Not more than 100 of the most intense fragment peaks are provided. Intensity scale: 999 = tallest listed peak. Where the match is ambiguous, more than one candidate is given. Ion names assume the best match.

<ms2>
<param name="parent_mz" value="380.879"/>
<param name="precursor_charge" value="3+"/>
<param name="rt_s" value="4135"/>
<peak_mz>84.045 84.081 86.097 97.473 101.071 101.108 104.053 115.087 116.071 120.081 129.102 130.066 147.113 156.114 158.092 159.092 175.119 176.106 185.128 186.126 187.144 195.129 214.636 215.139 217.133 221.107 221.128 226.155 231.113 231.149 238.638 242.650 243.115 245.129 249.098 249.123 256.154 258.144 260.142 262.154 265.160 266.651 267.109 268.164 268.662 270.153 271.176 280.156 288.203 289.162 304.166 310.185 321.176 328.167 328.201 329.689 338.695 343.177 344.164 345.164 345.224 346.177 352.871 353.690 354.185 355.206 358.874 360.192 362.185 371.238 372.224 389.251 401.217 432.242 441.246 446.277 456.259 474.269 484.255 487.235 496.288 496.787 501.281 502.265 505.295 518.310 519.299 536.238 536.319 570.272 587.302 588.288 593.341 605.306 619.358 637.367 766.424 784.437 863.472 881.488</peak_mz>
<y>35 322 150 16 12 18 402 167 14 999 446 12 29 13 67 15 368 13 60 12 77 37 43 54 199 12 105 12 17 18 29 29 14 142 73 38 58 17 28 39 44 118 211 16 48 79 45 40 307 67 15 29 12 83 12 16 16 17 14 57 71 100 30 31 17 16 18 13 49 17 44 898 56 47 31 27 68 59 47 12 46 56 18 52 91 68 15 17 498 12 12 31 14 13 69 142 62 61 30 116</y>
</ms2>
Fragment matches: y1 at 175.119, y2 at 288.203, y3 at 389.251, y3^2 at 195.129, y4 at 536.319, y4^2 at 268.662, y5 at 637.367, y6 at 784.437, y7 at 881.488, y7^2 at 441.246, y8^2 at 505.295, b2 at 260.142, b5 at 605.306, y1-17 at 158.092, y2-17 at 271.176, y3-18 at 371.238, y3-17 at 372.224, y3-18^2 at 186.126, y4-18 at 518.310, y5-18 at 619.358, y5-18^2 at 310.185, y6-18 at 766.424, y7-18 at 863.472, y7-18^2 at 432.242, y8-18^2 at 496.288, y8-17^2 at 496.787, b2-17 at 243.115, b4-17 at 487.235, b5-18 at 587.302, b5-17 at 588.288, internal-TL-28 at 187.144, internal-TL at 215.139, internal-PF-28 at 217.133, internal-FT-28 at 221.128, internal-KP at 226.155, internal-FT-18 at 231.113, internal-PF at 245.129, internal-FT at 249.123, internal-PFT-18 at 328.167, internal-PFT at 346.177, internal-KPFT at 474.269, Imm-K-17 at 84.081, Imm-L/I at 86.097, Imm-K at 101.108, Imm-M at 104.053, Imm-F at 120.081
Interpretation: MKPFTFTLR
Certainty: secure
Alternatives: n/a
Modified residues: none | Matched intensity: 71% | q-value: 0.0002 | Order not fixed by the main ion series: none

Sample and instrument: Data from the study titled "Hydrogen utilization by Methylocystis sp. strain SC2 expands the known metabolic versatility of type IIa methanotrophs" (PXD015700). The sample was obtained from Methylocystis hydrogenophila. The study tests whether the type IIa methanotroph Methylocystis sp. strain SC2 can use hydrogen together with methane to raise biomass and protein yield. Cultures were grown at different CH4/O2 ratios with or without added H2, and their proteomes were compared by label-free proteomics. The sample: strain: SC2; material: cells. The protease used was trypsin. Instrument | Q Exactive.